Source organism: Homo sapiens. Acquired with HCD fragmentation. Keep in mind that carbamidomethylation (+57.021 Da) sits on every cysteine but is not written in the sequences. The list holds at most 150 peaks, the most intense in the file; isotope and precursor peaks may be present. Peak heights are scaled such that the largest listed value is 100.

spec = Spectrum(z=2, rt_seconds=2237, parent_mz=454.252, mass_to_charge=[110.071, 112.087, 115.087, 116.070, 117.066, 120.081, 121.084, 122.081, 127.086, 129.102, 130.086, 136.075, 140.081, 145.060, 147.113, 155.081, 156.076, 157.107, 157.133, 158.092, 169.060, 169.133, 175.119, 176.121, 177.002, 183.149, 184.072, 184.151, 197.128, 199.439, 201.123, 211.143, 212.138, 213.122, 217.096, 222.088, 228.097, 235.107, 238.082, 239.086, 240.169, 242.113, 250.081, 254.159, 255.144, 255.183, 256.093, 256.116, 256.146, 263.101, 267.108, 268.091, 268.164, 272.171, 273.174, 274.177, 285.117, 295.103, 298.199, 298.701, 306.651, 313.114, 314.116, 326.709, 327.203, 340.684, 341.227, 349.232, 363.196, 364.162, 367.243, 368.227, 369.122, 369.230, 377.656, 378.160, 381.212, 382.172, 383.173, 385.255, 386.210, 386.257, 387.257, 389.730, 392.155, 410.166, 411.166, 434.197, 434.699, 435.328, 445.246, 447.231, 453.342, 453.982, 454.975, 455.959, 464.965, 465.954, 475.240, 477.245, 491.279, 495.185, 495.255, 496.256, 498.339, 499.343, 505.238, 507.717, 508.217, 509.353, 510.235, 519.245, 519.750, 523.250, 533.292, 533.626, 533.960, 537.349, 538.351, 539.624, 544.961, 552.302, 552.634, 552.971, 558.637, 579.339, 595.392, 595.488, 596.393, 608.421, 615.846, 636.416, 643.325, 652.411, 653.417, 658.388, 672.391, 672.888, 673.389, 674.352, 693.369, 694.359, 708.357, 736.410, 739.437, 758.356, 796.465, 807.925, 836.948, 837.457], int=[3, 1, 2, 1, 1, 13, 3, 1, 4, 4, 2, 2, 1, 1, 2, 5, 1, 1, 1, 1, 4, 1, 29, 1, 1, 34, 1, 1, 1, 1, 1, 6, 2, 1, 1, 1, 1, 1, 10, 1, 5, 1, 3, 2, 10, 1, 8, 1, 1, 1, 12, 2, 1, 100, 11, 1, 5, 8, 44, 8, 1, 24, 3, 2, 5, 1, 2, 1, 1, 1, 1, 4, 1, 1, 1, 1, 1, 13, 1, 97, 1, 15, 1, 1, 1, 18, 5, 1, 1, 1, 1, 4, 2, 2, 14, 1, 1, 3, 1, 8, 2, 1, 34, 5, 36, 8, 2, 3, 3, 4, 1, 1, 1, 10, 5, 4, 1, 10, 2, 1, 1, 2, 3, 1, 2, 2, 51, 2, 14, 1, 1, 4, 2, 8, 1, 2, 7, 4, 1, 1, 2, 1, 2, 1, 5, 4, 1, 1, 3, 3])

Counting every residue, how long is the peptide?
Residues: 9.

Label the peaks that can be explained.
175.119 (y1), 272.171 (y2), 385.255 (y3), 498.339 (y4), 595.392 (y5), 298.199 (y5²⁺), 652.411 (y6), 326.709 (y6²⁺), 739.437 (y7), 796.465 (y8), 169.060 (b2), 256.093 (b3), 313.114 (b4), 410.166 (b5), 523.250 (b6), 157.107 (y1-H2O), 158.092 (y1-NH3), 254.159 (y2-H2O), 255.144 (y2-NH3), 367.243 (y3-H2O), 368.227 (y3-NH3), 389.730 (y8-H2O²⁺), 238.082 (b3-H2O), 295.103 (b4-H2O), 392.155 (b5-H2O), 505.238 (b6-H2O), 228.097 (a3), 285.117 (a4), 382.172 (a5), 495.255 (a6), 445.246 (p-H2O²⁺), 117.066 (int GS-CO), 127.086 (int GP-CO), 145.060 (int GS), 155.081 (int GP), 183.149 (int PI-CO), 211.143 (int PI), 242.113 (int SGP), 268.164 (int GPI), 112.087 (immonium R-NH3), 176.121 (y1 13C), 184.151 (int PI-CO 13C), 239.086 (b3-H2O 13C), 273.174 (y2 13C), 274.177 (y2 13C2), 298.701 (y5²⁺ 13C), 314.116 (b4 13C), 369.230 (y3-NH3 13C), 383.173 (a5 13C), 386.257 (y3 13C), 387.257 (y3 13C2), 411.166 (b5 13C), 496.256 (a6 13C), 499.343 (y4 13C), 596.393 (y5 13C), 653.417 (y6 13C)

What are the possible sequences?
[Gln->pyro-Glu]-QGSGPILPR (0.99)

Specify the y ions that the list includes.
y1, y2, y3, y4, y5, y6, y7 and y8.

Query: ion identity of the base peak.
Peak m/z 272.171 -> y2: the last 2 residues (PR), charge 1+.